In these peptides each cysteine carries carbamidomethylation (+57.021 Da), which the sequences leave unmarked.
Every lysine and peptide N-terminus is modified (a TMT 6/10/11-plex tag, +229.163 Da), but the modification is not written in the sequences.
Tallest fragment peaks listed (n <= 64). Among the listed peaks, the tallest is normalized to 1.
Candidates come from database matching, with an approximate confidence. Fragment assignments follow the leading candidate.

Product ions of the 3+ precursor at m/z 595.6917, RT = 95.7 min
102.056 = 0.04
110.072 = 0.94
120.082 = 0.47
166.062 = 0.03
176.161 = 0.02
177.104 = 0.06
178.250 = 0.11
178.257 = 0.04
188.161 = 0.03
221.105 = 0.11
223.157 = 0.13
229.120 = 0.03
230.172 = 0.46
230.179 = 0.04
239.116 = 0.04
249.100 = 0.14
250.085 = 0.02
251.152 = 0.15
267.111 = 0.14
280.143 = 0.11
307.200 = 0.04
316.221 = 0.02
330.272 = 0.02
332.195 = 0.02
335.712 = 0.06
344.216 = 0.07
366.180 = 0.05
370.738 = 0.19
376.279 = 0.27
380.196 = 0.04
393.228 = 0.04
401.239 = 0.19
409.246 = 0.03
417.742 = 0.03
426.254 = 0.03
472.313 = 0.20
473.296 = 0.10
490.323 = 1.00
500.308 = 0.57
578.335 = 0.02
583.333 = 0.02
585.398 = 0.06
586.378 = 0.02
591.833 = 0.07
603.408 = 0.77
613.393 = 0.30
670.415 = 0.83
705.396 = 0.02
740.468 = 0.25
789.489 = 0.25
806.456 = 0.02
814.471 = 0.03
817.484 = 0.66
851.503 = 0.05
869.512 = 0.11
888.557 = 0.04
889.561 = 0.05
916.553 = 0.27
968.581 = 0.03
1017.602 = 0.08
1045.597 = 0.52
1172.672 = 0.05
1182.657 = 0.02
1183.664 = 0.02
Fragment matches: 102.056 imm(E), 110.072 imm(H), 120.082 imm(F), 223.157 internal HL-CO, 229.120 internal VE, 230.172 tag ion, 239.116 internal EH-CO, 249.100 internal EH-H2O, 251.152 internal HL, 267.111 internal EH, 316.221 a1, 344.216 b1, 366.180 internal VEH, 370.738 y4++, 376.279 y1, 380.196 internal EHL, 401.239 b2, 426.254 y5-H2O++, 472.313 a3, 473.296 y2-NH3, 490.323 y2, 500.308 b3, 585.398 y3-H2O, 586.378 y3-NH3, 591.833 b9++, 603.408 y3, 613.393 b4, 670.415 b5, 705.396 b11++, 740.468 y4, 789.489 a6, 817.484 b6, 851.503 y5-H2O, 869.512 y5, 888.557 a7, 889.561 a7 13C, 916.553 b7, 968.581 y6, 1017.602 a8, 1045.597 b8, 1172.672 y8, 1182.657 b9, 1183.664 b9 13C
Peptide candidates:
1. NGVIGFVEHLNK	high, 99%
Chemical formula: C76[13C]8H135N19[15N]2O21 | Theoretical neutral mass: 1784.0350 Da | Precursor mass error: +10.2 ppm | Backbone bonds with an ion: 11 of 11 | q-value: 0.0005 | Protein match: DNA topoisomerase (ATP-hydrolyzing) (Dhaf_2676, B8FW90) | Position in protein: 224-235 | Taxon: Desulfitobacterium hafniense

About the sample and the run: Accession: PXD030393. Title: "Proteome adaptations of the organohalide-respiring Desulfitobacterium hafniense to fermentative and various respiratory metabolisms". The sample comes from Desulfitobacterium hafniense DCB-2. The sample: strain: DCB-2; material: cells; extract: OFF-Gel peptide fraction; fraction: 09. Protein digestion was performed with trypsin. Instrument and fragmentation method: Orbitrap Fusion Lumos, HCD.